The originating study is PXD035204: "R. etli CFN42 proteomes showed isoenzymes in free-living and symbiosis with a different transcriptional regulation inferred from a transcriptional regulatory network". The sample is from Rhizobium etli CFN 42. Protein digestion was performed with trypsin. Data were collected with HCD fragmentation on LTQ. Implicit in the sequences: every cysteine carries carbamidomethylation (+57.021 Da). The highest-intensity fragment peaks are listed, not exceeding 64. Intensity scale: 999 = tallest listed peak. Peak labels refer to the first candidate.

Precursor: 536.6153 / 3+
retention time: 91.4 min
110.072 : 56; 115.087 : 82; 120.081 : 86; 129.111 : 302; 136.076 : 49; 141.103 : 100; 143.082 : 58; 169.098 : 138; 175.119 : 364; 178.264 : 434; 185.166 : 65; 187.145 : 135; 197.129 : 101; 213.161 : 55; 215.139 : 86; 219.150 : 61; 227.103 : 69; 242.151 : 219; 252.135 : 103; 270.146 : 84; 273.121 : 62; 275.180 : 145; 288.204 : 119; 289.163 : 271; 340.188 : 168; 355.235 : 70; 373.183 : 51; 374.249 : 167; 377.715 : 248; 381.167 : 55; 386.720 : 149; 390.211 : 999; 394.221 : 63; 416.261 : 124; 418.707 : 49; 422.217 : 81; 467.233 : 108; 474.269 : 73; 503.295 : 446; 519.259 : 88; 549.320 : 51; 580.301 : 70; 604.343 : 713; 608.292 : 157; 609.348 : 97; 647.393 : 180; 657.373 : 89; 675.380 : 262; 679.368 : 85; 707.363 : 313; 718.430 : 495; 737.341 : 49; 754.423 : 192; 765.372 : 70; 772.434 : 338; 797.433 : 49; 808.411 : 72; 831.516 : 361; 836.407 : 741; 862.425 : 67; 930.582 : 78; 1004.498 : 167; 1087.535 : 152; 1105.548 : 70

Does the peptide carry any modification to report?
No, there is none to report.

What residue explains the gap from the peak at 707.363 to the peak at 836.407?
Here the gap is 129.044, a match for glutamate (E) with its residue mass of 129.043.

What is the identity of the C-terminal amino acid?
The residue is arginine (R).

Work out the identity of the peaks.
y1: 175.119
y3: 289.163
y4: 390.211
y5: 503.295
y6: 604.343
y7: 675.380
y8: 772.434
y8^2: 386.720
b5: 422.217
b6: 608.292
b7: 707.363
b8: 836.407
b8^2: 418.707
b9^2: 467.233
b10: 1004.498
b11: 1105.548
y4-NH3: 373.183
y7-H2O: 657.373
y8-H2O: 754.423
y8-H2O^2: 377.715
b11-H2O: 1087.535
a5: 394.221
a6: 580.301
a7: 679.368
a8: 808.411
PA-CO internal: 141.103
PA internal: 169.098
TI-CO internal: 187.145
TI-H2O internal: 197.129
TI internal: 215.139
EP internal: 227.103
PAT-H2O internal: 252.135
PAT internal: 270.146
GHW internal: 381.167
Imm-H: 110.072

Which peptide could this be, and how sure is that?
AGVGHWVEPATITGGR (99%)

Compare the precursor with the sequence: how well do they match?
The computed m/z is 536.6145; the error is therefore +1.5 ppm.

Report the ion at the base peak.
m/z 390.211 is assigned as y4, that is, the last 4 residues (TGGR), charge 1+.

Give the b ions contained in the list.
b5, b6, b7, b8, b9, b10 and b11.